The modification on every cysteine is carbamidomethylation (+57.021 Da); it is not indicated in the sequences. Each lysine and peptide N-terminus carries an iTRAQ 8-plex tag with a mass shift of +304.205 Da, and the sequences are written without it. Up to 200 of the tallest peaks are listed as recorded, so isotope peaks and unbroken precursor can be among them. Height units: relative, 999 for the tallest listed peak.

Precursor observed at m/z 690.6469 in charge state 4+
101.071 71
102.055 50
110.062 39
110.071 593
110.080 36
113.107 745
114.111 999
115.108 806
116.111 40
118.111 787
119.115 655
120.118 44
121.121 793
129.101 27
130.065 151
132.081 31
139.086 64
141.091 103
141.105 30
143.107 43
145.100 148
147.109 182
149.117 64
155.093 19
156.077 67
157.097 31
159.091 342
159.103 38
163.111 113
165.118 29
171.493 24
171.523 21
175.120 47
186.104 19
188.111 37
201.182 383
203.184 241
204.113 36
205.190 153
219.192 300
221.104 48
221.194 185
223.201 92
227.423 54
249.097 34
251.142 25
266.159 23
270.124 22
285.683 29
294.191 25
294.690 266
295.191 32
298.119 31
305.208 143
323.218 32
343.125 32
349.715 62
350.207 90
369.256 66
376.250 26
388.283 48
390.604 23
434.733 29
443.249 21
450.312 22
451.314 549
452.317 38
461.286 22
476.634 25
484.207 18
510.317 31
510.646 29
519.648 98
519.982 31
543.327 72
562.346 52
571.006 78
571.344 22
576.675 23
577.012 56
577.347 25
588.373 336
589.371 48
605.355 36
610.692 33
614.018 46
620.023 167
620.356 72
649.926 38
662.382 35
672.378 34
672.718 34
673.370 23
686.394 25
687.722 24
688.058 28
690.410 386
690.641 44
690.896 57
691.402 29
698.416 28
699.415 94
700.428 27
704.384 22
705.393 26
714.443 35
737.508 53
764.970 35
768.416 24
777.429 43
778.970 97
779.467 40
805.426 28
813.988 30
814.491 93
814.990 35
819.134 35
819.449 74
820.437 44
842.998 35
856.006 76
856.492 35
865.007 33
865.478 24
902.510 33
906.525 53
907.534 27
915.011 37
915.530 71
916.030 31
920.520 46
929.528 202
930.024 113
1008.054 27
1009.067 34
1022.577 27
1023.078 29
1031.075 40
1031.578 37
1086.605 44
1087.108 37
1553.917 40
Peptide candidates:
1) KKEEEATEWQHK (0.99)
Theoretical neutral mass: 2758.5689 Da
Mass error: -3.8 ppm
Matched intensity: 64%
Bonds covered: 11 of 11
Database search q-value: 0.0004
Order not fixed by the main ion series: none
Ion assignments: 451.314 is y1, 588.373 is y2, 294.690 is y2^2+, 902.510 is y4, 737.508 is b1, 369.256 is b1^2+, 390.604 is b2^3+, 649.926 is b3^2+, 714.443 is b4^2+, 476.634 is b4^3+, 778.970 is b5^2+, 519.648 is b5^3+, 814.491 is b6^2+, 543.327 is b6^3+, 865.007 is b7^2+, 577.012 is b7^3+, 929.528 is b8^2+, 620.023 is b8^3+, 1022.577 is b9^2+, 1086.605 is b10^2+, 698.416 is y3-H2O, 350.207 is y3-NH3^2+, 443.249 is y4-NH3^2+, 856.006 is b7-H2O^2+, 856.492 is b7-NH3^2+, 920.520 is b8-H2O^2+, 686.394 is parent-NH3^4+, 690.641 is parent^4+, 562.346 is internal KE, 101.071 is immonium Q, 102.055 is immonium E, 110.071 is immonium H, 159.091 is immonium W, 305.208 is intact tag, 113.107 is tag reporter, 114.111 is tag reporter, 115.108 is tag reporter, 116.111 is tag reporter, 118.111 is tag reporter, 119.115 is tag reporter, 120.118 is tag reporter, 121.121 is tag reporter, 295.191 is y2^2+ 13C, 452.317 is y1 13C, 519.982 is b5^3+ 13C, 577.347 is b7^3+ 13C, 589.371 is y2 13C, 620.356 is b8^3+ 13C, 690.896 is parent^4+ 13C, 779.467 is b5^2+ 13C, 814.990 is b6^2+ 13C, 930.024 is b8^2+ 13C, 1023.078 is b9^2+ 13C, 1087.108 is b10^2+ 13C

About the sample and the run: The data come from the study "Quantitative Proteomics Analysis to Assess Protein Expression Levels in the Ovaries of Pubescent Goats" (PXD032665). Source species: Capra hircus. The sample: strain: Anhui white goat; material: ovary; itraq mix: prepubertal and pubertal ovaries. The peptides come from proteins digested with trypsin. The spectra were recorded on Q Exactive HF.